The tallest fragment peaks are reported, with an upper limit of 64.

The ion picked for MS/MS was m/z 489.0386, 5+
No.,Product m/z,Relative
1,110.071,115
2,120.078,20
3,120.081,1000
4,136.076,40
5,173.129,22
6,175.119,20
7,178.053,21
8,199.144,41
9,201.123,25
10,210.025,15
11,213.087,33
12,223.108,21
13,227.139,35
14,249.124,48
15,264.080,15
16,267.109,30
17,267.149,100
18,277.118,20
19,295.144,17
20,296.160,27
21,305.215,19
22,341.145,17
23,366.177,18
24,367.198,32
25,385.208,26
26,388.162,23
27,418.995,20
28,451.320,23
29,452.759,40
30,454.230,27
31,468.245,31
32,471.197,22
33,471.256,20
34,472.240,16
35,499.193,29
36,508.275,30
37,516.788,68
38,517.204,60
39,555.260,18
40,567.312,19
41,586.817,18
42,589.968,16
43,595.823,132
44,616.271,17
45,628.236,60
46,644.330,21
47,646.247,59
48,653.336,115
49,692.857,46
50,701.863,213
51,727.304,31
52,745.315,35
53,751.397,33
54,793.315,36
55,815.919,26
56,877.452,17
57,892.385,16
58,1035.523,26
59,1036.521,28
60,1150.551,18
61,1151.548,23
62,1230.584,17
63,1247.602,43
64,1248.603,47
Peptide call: FFESYHEVPDGTQC[Carbamidomethyl]HRK[TMTpro]
Match confidence: confident
Other possibilities: n/a
PTMs: carbamidomethylation on C14 and a TMTpro tag on K17; Calculated mass: 2440.1555 Da; Intensity explained: 70%; Cleavages seen: 11 of 16; Protein match: NADH dehydrogenase [ubiquinone] 1 alpha subcomplex subunit 11 (Ndufa11, Q9D8B4); Taxon: Mus musculus; Precursor neutral mass: 2440.157 Da; Order not shown by the fragments: E3-Y5, C14-R16
Explained peaks: 110.07: immonium H, 120.08: immonium F, 136.08: immonium Y, 213.09: int. PD, 249.12: int. FE-CO, 267.11: int. HE, 267.15: a2, 277.12: int. FE, 295.14: b2, 305.22: whole tag, 366.18: int. HEV, 388.16: int. SYH, 451.32: y1, 452.76: y4++, 468.25: y9+++, 508.28: y5-NH3++, 516.79: y5++, 517.20: int. ESYH, 567.31: y6++, 586.82: y7-H2O++, 589.97: y12+++, 595.82: y7++, 653.34: y8++, 692.86: y9-H2O++, 701.86: y9++, 751.40: y10++, 815.92: y11++

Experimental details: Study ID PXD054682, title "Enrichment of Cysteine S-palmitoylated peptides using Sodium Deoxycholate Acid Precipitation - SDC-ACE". Species listed for the study: Acyrthosiphon pisum and Mus musculus. Sample conditions: material: tissue membrane protein fraction (pooled TMT mix of six tissues); tmt channels: kidney, heart, brain, liver, brown adipose tissue, white adipose tissue (2 replicates each), tissue mixture; extract: SDC-ACE enriched de-palmitoylated peptides; method: TMTpro labelling, high pH RP fractionation, Orbitrap Exploris 480, HCD; fraction: high pH fraction 04. Enzyme used for proteolysis: trypsin. Fragmentation was done with HCD.